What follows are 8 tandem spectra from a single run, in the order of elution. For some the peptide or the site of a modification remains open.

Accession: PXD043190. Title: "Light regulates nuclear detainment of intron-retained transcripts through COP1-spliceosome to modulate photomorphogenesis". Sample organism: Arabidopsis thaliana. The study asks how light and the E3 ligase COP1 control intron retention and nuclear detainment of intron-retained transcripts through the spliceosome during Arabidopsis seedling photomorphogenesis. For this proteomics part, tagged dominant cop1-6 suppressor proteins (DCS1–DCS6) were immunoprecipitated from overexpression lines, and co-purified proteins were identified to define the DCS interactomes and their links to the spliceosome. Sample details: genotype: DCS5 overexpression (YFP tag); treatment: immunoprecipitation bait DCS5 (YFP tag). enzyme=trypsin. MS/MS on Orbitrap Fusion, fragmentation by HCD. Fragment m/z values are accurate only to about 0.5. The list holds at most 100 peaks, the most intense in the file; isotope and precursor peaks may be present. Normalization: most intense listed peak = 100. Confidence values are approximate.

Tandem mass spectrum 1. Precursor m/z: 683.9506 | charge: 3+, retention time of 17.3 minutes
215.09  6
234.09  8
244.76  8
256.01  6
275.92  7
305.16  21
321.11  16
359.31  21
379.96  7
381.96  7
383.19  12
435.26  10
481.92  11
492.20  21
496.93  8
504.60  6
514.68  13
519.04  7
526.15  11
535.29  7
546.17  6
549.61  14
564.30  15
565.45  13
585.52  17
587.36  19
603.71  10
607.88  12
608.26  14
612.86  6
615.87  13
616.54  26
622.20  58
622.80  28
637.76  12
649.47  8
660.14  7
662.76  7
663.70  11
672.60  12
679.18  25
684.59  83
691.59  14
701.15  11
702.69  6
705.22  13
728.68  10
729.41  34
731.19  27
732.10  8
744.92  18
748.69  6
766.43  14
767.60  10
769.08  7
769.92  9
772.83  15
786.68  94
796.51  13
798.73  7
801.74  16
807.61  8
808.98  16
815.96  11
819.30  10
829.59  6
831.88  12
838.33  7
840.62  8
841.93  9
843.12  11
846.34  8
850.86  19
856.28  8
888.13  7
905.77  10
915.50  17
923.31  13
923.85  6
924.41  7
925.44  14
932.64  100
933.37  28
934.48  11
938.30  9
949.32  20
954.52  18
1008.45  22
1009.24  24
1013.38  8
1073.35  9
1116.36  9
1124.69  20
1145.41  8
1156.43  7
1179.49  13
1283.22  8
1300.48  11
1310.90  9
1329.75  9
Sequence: SVYEDHSSHGNASDENSSK
Est. probability: 99%
Intensity explained: 31%; Bond coverage: 12 of 18
Matched peaks:
234.09 → y2
321.11 → y3
435.26 → y4
504.60 → y10^2
546.17 → y5-H2O
564.30 → y5 or y11-H2O^2
622.20 → y17^3
660.14 → y13^2
679.18 → y6
728.68 → y14^2
731.19 → b6
732.10 → b6+i
766.43 → y7
786.68 → y15^2
819.30 → y8-H2O
850.86 → y16^2
932.64 → y17^2
1008.45 → y10
1145.41 → y11

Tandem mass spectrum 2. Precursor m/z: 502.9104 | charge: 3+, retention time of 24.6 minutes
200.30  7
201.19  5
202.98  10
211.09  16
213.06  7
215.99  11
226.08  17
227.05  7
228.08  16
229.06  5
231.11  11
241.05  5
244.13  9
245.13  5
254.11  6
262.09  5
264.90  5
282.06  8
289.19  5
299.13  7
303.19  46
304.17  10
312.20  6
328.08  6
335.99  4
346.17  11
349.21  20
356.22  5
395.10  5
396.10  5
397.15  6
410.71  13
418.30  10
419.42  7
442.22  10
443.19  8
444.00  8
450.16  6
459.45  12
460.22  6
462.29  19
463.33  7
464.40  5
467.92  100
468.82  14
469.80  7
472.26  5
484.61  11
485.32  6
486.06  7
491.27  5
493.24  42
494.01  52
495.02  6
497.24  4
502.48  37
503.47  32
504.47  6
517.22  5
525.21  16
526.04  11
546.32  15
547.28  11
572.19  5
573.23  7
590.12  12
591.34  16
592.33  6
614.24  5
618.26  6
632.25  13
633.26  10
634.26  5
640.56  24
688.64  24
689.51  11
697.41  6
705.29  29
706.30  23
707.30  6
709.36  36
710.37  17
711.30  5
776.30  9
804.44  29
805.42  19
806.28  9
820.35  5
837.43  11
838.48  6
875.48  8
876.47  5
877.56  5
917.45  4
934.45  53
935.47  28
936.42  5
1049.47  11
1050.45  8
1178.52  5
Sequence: LNTEDPQYQDKR
Est. probability: 99%
Intensity explained: 35%; Bond coverage: 10 of 11
Matched peaks:
211.09 → b2-NH3
228.08 → b2
303.19 → y2
418.30 → y3
467.92 → y7^2
525.21 → y8^2
546.32 → y4
573.23 → b5
590.12 → y9^2
640.56 → y10^2
697.41 → y11^2
709.36 → y5
710.37 → y5+i
837.43 → y6
838.48 → y6+i
917.45 → y7-NH3
934.45 → y7
935.47 → y7+i
1049.47 → y8
1050.45 → y8+i
1178.52 → y9

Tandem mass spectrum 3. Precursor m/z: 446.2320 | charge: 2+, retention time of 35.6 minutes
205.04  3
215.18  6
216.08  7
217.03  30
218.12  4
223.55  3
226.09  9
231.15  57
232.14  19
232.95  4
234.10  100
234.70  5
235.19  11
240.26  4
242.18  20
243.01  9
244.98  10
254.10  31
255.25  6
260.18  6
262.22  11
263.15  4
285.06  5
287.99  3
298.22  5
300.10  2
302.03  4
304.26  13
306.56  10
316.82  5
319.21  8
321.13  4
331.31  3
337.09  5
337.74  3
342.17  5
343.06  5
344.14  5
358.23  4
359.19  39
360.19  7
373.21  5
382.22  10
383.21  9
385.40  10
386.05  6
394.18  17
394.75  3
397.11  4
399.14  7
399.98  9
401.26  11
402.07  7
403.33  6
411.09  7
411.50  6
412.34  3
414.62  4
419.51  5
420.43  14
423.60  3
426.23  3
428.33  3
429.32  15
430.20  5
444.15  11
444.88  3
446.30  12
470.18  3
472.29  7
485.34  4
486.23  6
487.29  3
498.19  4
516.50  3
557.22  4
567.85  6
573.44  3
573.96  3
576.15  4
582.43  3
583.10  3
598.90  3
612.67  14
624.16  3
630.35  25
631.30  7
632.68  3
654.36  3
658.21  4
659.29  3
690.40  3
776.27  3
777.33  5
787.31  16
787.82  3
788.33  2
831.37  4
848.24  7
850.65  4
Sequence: NFGTIKPD
Est. probability: 99%
Intensity explained: 31%; Bond coverage: 5 of 7
Matched peaks:
231.15 → y2
234.10 → a2
262.22 → b2
319.21 → b3
342.17 → y3-NH3
359.19 → y3
360.19 → y3+i
472.29 → y4
573.44 → y5
630.35 → y6
631.30 → y6+i

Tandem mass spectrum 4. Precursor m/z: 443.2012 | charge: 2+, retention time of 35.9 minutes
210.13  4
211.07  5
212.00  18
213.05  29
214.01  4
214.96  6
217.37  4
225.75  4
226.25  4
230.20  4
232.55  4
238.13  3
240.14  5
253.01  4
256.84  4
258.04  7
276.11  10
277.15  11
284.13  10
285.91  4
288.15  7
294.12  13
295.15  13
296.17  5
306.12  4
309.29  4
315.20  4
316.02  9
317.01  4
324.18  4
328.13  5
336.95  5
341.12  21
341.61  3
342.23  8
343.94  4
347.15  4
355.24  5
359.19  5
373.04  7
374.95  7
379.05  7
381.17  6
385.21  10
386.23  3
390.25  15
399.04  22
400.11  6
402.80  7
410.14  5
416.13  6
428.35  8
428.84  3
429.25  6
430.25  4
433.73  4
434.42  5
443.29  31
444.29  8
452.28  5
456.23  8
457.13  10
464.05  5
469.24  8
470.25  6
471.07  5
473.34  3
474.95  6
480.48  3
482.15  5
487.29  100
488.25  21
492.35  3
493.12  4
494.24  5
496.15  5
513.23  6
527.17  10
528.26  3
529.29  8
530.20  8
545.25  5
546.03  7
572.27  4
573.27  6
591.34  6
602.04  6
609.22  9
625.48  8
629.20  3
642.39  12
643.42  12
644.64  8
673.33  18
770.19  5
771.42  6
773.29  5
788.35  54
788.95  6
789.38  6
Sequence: PDADPNEK
Est. probability: 99%
Intensity explained: 35%; Bond coverage: 6 of 7
Matched peaks:
213.05 → b2
276.11 → y2
284.13 → b3
381.17 → b4-H2O
390.25 → y3
399.04 → b4
400.11 → b4+i
469.24 → y4-H2O
487.29 → y4
488.25 → y4+i
496.15 → b5
673.33 → y6
788.35 → y7

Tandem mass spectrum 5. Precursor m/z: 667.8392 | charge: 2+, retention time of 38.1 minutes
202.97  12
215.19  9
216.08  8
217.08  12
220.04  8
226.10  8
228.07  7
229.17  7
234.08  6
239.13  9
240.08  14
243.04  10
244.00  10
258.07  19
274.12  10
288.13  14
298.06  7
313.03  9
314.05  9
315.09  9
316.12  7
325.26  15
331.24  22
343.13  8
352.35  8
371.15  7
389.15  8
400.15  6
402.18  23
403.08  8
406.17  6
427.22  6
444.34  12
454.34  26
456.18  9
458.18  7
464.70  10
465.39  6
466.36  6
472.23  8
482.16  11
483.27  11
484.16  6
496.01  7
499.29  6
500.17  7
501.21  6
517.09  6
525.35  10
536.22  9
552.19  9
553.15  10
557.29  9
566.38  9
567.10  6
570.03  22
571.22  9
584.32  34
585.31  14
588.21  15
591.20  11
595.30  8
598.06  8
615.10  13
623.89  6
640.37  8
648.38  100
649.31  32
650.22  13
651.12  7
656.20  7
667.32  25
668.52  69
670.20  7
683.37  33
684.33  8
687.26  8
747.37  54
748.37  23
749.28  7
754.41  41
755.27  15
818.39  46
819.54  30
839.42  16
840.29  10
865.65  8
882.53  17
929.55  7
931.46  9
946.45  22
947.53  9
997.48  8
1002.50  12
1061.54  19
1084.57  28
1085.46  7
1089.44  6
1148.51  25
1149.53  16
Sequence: SVSDQAVGM(ox)GVIR
Est. probability: 99%
Intensity explained: 35%; Bond coverage: 9 of 12
Matched peaks:
274.12 → b3
288.13 → y2
371.15 → b4-H2O
389.15 → b4
427.22 → y4-NH3
444.34 → y4
499.29 → b5-H2O
500.17 → b5-NH3
517.09 → b5
588.21 → b6
591.20 → y5
648.38 → y6
649.31 → y6+i
670.20 → b7-NH3
687.26 → b7
747.37 → y7
748.37 → y7+i
818.39 → y8
819.54 → y8+i
946.45 → y9
947.53 → y9+i
1061.54 → y10
1148.51 → y11
1149.53 → y11+i

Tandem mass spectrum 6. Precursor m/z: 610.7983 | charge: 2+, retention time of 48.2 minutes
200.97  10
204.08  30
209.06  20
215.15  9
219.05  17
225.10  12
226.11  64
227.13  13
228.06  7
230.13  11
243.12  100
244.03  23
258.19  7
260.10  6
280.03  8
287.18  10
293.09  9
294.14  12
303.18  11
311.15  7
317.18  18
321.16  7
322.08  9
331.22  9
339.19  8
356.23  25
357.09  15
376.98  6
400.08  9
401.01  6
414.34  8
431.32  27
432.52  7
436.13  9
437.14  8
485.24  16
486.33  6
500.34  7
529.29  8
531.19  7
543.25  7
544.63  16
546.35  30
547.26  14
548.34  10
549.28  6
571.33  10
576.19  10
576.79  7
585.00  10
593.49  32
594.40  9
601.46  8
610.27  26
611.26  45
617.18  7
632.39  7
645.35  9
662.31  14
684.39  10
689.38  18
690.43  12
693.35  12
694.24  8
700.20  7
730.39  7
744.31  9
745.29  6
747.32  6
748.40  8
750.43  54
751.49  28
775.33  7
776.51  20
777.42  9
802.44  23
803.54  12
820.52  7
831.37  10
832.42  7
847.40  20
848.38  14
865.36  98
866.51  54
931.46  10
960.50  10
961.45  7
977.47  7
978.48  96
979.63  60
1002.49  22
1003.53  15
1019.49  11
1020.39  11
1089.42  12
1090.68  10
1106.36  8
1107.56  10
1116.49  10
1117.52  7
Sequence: NQLDGFDNLGK
Est. probability: 99%
Intensity explained: 48%; Bond coverage: 8 of 10
Matched peaks:
204.08 → y2
215.15 → a2
225.10 → b2-H2O
226.11 → b2-NH3
243.12 → b2
317.18 → y3
339.19 → b3-NH3
356.23 → b3
431.32 → y4
432.52 → y4+i
500.34 → a5
529.29 → y5-NH3
546.35 → y5
547.26 → y5+i
693.35 → y6
750.43 → y7
751.49 → y7+i
847.40 → y8-H2O
865.36 → y8
866.51 → y8+i
960.50 → y9-H2O
978.48 → y9
979.63 → y9+i

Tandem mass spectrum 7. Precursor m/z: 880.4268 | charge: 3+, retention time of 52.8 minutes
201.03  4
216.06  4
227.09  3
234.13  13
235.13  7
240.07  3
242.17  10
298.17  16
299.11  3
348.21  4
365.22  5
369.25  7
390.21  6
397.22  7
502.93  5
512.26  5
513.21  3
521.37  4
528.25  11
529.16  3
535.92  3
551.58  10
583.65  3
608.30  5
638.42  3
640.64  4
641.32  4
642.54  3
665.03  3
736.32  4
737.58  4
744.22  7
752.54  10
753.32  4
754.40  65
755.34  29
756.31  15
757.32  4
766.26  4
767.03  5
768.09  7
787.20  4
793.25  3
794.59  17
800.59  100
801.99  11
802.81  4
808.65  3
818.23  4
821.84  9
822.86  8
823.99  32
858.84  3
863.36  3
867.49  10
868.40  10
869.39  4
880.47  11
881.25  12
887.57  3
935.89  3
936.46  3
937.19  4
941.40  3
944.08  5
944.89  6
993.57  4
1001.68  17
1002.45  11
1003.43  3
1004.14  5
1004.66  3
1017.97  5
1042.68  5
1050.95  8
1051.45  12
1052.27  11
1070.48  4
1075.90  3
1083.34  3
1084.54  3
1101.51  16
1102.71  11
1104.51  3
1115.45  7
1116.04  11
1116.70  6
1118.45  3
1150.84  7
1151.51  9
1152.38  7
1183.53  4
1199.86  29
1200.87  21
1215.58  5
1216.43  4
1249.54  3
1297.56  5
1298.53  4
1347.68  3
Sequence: GLAPAEVDEDGKEINPHIPEYMSK
Est. probability: 99%
Intensity explained: 36%; Bond coverage: 13 of 23
Matched peaks:
234.13 → y2
242.17 → b3
348.21 → y3-NH3
365.22 → y3
528.25 → y4
529.16 → y4+i
551.58 → y9^2
638.42 → b7
754.40 → y6
755.34 → y6+i
821.84 → y14^2
823.99 → y22^3
867.49 → y7
1001.68 → y17^2
1051.45 → y18^2
1101.51 → y9
1102.71 → y9+i
1151.51 → y20^2
1199.86 → y21^2
1215.58 → y10
1216.43 → y10+i

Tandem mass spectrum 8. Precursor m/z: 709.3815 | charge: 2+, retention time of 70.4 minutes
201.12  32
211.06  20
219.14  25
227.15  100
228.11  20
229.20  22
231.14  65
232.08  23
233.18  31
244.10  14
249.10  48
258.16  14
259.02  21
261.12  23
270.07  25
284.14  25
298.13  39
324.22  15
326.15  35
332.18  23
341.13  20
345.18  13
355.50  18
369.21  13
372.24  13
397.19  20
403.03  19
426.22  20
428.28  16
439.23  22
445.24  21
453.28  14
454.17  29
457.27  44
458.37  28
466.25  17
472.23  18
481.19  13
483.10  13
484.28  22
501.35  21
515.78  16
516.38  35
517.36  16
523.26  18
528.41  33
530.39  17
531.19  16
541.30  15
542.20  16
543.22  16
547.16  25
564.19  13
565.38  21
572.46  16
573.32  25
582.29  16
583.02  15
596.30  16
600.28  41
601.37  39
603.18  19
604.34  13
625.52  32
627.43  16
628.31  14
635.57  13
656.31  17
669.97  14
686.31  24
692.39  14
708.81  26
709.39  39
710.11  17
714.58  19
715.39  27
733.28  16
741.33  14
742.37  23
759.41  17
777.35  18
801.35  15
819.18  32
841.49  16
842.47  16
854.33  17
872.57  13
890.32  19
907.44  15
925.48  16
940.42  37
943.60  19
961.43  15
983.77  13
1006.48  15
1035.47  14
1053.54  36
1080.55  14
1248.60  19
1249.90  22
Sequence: STVGTPAYIAPEVL
Est. probability: 55%
Matched peaks:
231.14 → y2
270.07 → b3-H2O
345.18 → b4
428.28 → b5-H2O
439.23 → y4-H2O
457.27 → y4
528.41 → y5
543.22 → b6
596.30 → b7-H2O
759.41 → b8-H2O
777.35 → b8
890.32 → b9
961.43 → b10